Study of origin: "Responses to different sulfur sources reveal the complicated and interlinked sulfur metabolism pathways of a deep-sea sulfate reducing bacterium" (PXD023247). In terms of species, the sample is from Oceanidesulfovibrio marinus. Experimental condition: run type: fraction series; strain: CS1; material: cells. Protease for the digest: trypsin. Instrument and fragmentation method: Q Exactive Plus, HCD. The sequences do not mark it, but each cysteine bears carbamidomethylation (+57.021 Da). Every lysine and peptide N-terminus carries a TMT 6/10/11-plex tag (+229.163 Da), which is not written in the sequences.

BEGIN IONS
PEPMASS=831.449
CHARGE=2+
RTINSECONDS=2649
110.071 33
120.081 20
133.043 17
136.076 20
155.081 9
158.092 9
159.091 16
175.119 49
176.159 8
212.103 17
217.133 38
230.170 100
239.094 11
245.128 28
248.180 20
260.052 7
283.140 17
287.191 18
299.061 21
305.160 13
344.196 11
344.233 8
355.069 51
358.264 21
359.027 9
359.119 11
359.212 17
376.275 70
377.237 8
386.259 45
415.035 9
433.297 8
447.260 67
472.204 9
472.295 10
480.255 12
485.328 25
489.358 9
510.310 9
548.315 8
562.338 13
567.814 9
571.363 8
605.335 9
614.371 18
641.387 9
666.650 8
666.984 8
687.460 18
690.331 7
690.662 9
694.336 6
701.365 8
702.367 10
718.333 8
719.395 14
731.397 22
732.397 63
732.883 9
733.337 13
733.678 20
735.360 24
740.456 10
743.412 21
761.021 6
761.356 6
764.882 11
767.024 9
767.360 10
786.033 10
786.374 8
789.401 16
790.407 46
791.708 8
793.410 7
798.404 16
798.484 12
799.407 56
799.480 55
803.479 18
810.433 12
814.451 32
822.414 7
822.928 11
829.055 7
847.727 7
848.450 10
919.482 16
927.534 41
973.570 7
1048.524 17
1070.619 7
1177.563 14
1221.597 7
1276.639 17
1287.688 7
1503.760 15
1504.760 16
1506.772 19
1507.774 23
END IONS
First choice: GVVEEALPNAMFR 0.99
PTMs: only the fixed ones | Formula: C71[13C]4H121N18[15N]O21S | Bond coverage: 8 of 12 | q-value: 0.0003 | From protein: Translation initiation factor IF-1 (infA, A0A6P1ZG19) | Precursor neutral mass: 1660.883 Da | Termini: one end was not made by the enzyme | Order not shown by the fragments: P8-F12
Peak labels:
- tag ion, 230.170
- y1+, 175.119
- b2+, 386.259
- b7+, 927.534
- b6+, 814.451
- b3+, 485.328
- y6+, 735.360
- a2+, 358.264
- b5+, 743.412
- Imm-F, 120.081
- b4+, 614.371
- b1+, 287.191
- y11+, 1276.639
- int PNA, 283.140
- y9+, 1048.524
- y8+, 919.482
- y10+, 1177.563
- y2-NH3+, 305.160
- p-NH3++, 822.928
- y7+, 848.450
- y1-NH3+, 158.092
- y6-NH3+, 718.333